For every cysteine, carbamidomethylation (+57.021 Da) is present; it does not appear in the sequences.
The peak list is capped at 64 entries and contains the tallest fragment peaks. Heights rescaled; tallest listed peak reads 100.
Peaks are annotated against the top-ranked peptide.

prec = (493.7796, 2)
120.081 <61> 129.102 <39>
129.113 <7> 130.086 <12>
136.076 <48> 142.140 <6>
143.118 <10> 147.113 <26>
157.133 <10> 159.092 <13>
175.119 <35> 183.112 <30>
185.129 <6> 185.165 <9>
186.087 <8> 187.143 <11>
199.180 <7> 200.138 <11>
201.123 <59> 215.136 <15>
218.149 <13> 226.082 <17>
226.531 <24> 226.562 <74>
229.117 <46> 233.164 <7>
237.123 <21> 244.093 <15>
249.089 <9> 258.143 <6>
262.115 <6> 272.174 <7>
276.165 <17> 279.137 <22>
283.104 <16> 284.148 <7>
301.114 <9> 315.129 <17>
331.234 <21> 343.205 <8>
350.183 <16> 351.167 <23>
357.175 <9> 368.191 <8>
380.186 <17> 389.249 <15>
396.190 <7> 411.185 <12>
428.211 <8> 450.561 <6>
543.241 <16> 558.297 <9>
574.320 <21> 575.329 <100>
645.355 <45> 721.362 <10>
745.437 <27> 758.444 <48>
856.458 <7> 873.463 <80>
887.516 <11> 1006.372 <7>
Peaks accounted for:
y8	873.463
a2	201.123
y7	758.444
b2	229.117
y6	645.355
y1-H2O	129.102
y1	147.113
y3	331.234
y5	574.320
internal ANE	315.129
y2	218.149
y1-NH3	130.086
y2-H2O	200.138
internal NEL	357.175
internal IANE	428.211
Candidate sequences:
- IDIANELAK, 0.99
Chemical formula: C43H75N11O15 | Precursor mass error: +0.2 ppm | Share of listed intensity explained: 35% | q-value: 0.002 | Protein's organism: Fervidobacterium changbaicum | Neutral mass: 985.545 Da | Cleavage: one end was not made by the enzyme | Residues the ladder does not order: N5-E6

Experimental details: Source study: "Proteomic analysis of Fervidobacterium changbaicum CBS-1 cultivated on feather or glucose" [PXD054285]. Organism: Fervidobacterium changbaicum. Sample conditions: strain: CBS-1; genome: CP026721. Enzyme used for proteolysis: trypsin. For these measurements the instrument was Orbitrap Exploris 480.